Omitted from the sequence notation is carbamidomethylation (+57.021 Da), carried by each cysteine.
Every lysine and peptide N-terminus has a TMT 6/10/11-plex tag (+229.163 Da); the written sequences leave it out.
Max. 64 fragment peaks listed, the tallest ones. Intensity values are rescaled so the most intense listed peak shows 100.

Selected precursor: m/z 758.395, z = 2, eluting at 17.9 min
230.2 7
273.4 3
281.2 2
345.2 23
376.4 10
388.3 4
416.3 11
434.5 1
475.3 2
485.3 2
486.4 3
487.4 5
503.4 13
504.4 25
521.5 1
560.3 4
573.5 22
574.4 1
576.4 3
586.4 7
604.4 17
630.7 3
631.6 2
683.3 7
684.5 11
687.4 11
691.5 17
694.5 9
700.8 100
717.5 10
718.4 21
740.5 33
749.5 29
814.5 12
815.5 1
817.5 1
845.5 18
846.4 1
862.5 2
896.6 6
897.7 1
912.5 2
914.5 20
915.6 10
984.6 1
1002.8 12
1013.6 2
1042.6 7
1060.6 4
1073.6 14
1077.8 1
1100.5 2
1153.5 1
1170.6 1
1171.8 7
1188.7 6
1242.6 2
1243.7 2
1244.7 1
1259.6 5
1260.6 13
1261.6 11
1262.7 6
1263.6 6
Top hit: DASTLQS(ph)QK (confident, 99%)
Modified residues: phosphorylation on S7; Theoretical neutral mass: 1514.7747 Da; Matched intensity: 45%; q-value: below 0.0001; Source protein: High mobility group nucleosome-binding domain-containing protein 4 (HMGN4, O00479); Location: 74-82; Taxon: Homo sapiens
Fragment annotation: 345.2 [b(1)]; 376.4 [y(1)]; 388.3 [a(2)]; 416.3 [b(2)]; 475.3 [a(3)]; 485.3 [b(3)-18]; 486.4 [y(2)-18]; 487.4 [y(2)-17]; 503.4 [b(3)]; 504.4 [y(2)]; 573.5 [y(3)-98]; 574.4 [y(3)-98 isotope]; 576.4 [a(4)]; 604.4 [b(4)]; 717.5 [b(5)]; 749.5 [parent-18^2+]; 814.5 [y(5)-98]; 815.5 [y(5)-98 isotope]; 845.5 [b(6)]; 846.4 [b(6) isotope]; 912.5 [y(5)]; 914.5 [b(7)-98]; 1002.8 [y(7)-98]; 1042.6 [b(8)-98]; 1073.6 [y(8)-98]; 1100.5 [y(7)]

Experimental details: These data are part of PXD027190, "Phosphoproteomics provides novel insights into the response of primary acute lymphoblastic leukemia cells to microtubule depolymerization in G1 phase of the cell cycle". The sample was prepared from Homo sapiens. Sample details: strain: ALL-5 primary acute lymphoblastic leukemia cells; material: cells (G1 phase, elutriated); health: acute lymphoblastic leukemia; medium: Iscove's Modified Dulbecco's Medium with supplements; extract: phosphopeptide enriched (TiO2 and Fe-NTA). The peptides result from digestion with trypsin. Spectra were acquired on Orbitrap Fusion Lumos. Low-resolution MS/MS; allow 0.5 m/z on fragment masses.